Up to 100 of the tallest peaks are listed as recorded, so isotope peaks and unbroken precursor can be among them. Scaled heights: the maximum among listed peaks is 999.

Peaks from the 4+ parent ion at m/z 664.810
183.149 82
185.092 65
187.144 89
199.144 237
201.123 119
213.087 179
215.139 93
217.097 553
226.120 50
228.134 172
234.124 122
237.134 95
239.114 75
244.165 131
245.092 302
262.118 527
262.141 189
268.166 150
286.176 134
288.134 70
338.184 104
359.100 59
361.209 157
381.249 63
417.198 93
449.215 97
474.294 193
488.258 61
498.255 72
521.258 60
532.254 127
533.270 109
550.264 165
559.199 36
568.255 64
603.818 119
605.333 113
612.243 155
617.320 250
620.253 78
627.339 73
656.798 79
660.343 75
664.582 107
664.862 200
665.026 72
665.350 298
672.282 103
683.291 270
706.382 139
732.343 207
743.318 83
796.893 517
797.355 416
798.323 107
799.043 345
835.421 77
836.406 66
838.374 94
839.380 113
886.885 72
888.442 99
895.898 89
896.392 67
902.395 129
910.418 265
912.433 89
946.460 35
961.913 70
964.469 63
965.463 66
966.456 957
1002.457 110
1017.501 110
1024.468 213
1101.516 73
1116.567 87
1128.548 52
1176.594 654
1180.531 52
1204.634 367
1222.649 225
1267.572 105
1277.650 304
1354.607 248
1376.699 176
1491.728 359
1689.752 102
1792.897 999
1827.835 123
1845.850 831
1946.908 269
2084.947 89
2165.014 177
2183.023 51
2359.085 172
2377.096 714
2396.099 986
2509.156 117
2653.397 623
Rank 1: FNPDVHTPGVTHSSSEEETMLVDK
Estimated probability: 99%
Next best: n/a
Mods: none
Chemical formula: C113H174N30O42S
Theoretical neutral mass: 2655.2123 Da
Cleavages seen: 16 of 23
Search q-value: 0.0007
Species: Nematostella vectensis
Peak assignments: 234.12 [a2], 245.09 [b2-NH3], 262.12 [b2], 262.14 [y2], 338.18 [internal VHT], 361.21 [y3], 449.22 [internal PDVH], 474.29 [y4], 550.26 [internal PDVHT], 605.33 [y5], 706.38 [y6], 799.04 [b22^3], 835.42 [y7], 838.37 [b16-NH3^2], 902.40 [b17-H2O^2], 946.46 [y8-H2O], 964.47 [y8], 965.46 [b9], 1180.53 [y10], 1267.57 [y11], 1354.61 [y12], 1827.84 [y17-H2O], 1845.85 [y17], 1946.91 [y18], 2165.01 [y20-H2O], 2183.02 [y20], 2377.10 [b22-H2O], 2509.16 [y23]

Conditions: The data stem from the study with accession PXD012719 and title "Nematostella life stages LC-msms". The origin of the sample is Nematostella vectensis. The sample was digested using trypsin. Acquired on Q Exactive. Where isotope peaks gave a fragment's charge, it was converted to its singly charged m/z.